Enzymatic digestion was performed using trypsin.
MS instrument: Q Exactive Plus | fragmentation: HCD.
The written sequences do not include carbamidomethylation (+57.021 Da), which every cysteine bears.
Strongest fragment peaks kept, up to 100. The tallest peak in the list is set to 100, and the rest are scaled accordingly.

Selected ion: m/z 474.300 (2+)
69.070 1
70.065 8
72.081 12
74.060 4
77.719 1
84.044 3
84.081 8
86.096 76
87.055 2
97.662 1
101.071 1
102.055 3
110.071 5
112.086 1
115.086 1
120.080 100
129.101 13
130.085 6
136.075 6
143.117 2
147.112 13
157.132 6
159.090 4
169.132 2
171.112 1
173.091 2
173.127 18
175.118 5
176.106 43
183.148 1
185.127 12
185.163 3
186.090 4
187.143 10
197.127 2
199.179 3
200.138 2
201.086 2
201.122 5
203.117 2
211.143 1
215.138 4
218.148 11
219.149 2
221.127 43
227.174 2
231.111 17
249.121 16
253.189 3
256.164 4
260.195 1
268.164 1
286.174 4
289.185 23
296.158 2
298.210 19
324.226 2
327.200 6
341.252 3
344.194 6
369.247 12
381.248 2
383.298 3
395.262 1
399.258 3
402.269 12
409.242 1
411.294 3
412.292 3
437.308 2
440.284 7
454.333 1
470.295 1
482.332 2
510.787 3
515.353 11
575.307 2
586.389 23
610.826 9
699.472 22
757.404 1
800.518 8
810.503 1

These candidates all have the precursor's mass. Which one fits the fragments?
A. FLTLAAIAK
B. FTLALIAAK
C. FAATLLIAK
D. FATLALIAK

(B)
Matching b and y ions: 5 for A, 9 for B, 3 for C and 4 for D.

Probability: 0.99
Peak labels:
147.11: y1 +K
218.15: y2 +A
289.19: y3 +A
402.27: y4 +I
515.35: y5 +L
586.39: y6 +A
699.47: y7 +L
800.52: y8 +T
249.12: b2 +FT
129.10: y1-H2O
130.09: y1-NH3
200.14: y2-H2O
201.12: y2-NH3
231.11: b2-H2O
344.19: b3-H2O
221.13: a2
157.13: internal-LA-CO
185.13: internal-LA
187.14: internal-TL-CO
197.13: internal-TL-H2O
199.18: internal-LI-CO
215.14: internal-TL
227.17: internal-LI
256.16: internal-IAA
268.16: internal-TLA-H2O
286.17: internal-TLA
298.21: internal-LAL
369.25: internal-ALIA
399.26: internal-TLAL
411.29: internal-LALI
74.06: immonium T
84.08: immonium K-NH3
86.10: immonium L/I
120.08: immonium F
219.15: y2 isotope